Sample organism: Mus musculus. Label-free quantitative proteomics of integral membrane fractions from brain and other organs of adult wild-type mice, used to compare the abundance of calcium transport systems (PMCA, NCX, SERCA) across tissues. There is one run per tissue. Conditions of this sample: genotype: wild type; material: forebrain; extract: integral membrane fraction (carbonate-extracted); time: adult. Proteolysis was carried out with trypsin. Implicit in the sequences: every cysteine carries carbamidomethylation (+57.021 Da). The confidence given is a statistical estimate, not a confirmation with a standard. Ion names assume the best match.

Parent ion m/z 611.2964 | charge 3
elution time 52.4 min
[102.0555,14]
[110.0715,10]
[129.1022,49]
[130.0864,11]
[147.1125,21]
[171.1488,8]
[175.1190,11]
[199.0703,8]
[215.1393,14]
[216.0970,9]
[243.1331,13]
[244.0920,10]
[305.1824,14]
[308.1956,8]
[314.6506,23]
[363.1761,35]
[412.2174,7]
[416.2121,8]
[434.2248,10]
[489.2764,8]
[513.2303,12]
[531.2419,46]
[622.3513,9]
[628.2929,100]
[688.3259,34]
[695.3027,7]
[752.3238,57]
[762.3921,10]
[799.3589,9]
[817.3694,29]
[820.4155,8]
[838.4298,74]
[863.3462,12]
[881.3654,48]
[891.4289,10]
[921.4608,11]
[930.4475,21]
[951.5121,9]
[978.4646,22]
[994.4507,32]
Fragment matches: y1 +K (147.11) | y3 +SA (305.18) | y4 +E (434.22) | y6 +NM[Oxidation] (695.30) | y7 +G (752.32) | y8 +E (881.37) | y9 +I (994.45) | b4 (416.21) | b5 +D (531.24) | b6 +P (628.29) | b6(2+) (314.65) | b7(2+) +P (363.18) | b8 +I (838.43) | b9 +I (951.51) | y1-H2O (129.10) | y1-NH3 (130.09) | y7-CH4SO (688.33) | y8-CH4SO (817.37) | y9-CH4SO (930.45) | b5-H2O (513.23) | b8-H2O (820.42) | b15-NH3(2+) (799.36) | IE-CO internal (215.14) | IE internal (243.13) | PPI internal (308.20) | imm. E (102.06)
Proposed peptide: DAKTDPPIIEGNM[Oxidation]ESAK
Certainty: confident, 99%
Mods: oxidation on M13 | Calculated monoisotopic mass: 1830.8669 Da | Source protein: Contactin-1 (Cntn1, P12960) | Position in protein: 653-669 | Residues the ladder does not order: D1-T4, N12-M13, S15-A16